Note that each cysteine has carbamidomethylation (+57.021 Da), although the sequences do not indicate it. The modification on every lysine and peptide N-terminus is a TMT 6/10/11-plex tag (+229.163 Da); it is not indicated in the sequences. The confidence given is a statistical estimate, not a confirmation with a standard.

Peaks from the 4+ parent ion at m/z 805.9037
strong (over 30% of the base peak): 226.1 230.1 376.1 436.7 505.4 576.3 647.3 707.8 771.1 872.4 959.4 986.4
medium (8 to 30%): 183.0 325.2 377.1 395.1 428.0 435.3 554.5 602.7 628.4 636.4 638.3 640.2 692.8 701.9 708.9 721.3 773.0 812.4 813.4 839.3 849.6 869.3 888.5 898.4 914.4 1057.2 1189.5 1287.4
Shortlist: unidentified
Measured neutral mass: 3219.586 Da

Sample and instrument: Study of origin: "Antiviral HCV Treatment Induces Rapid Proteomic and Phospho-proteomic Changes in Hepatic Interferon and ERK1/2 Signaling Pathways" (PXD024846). Biological source: Homo sapiens. The sample: material: liver biopsy; clinical group: chronic hepatitis C virus infection; treatment: before and after direct-acting antiviral therapy mixed in TMT plex. Spectra were acquired on Orbitrap Fusion. The fragment scans are low resolution (about ±0.5 m/z).